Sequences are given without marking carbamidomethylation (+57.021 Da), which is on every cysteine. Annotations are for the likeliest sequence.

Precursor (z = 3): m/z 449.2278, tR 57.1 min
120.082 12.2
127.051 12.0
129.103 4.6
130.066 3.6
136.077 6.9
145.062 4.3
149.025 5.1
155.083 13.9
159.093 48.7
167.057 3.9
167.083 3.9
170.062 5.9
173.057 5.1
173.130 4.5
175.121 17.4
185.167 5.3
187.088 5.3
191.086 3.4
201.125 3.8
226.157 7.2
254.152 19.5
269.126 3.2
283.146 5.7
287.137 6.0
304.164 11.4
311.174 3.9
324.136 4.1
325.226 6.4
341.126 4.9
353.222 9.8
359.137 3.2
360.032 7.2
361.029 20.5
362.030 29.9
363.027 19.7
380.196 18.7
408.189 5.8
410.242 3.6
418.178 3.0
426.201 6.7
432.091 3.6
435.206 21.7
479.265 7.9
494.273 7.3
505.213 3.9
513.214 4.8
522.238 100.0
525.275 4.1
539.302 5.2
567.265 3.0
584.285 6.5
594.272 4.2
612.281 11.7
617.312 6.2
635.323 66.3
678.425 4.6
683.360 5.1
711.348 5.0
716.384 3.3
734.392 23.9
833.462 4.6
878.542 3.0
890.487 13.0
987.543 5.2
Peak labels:
m/z 175.121: y(1)
m/z 304.164: y(2)
m/z 435.206: y(3)
m/z 522.238: y(4)
m/z 635.323: y(5)
m/z 734.392: y(6)
m/z 833.462: y(7)
m/z 890.487: y(8)
m/z 987.543: y(9)
m/z 494.273: y(9)^2+
m/z 173.057: b(2)
m/z 359.137: b(3)
m/z 513.214: b(5)
m/z 612.281: b(6)
m/z 711.348: b(7)
m/z 287.137: y(2)-NH3
m/z 418.178: y(3)-NH3
m/z 505.213: y(4)-NH3
m/z 617.312: y(5)-H2O
m/z 716.384: y(6)-H2O
m/z 341.126: b(3)-H2O
m/z 594.272: b(6)-H2O
m/z 145.062: a(2)
m/z 584.285: a(6)
m/z 683.360: a(7)
m/z 155.083: PG internal
m/z 173.130: LS-CO internal
m/z 201.125: LS internal
m/z 254.152: PGV internal
m/z 353.222: PGVV internal
m/z 159.093: imm W
Proposed sequence: GDWPGVVLSMER (prob. 99%)
PTMs: none
Elemental formula: C59H92N16O18S
Monoisotopic mass: 1344.6496 Da
Share of listed intensity explained: 65%
Backbone bonds with an ion: 10 of 11
Taxon: Homo sapiens
Neutral mass: 1344.662 Da
Order not shown by the fragments: G1-D2

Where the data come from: Sampled organism(s): Homo sapiens. Enzymatic digestion was performed using trypsin. The data were collected using HCD fragmentation.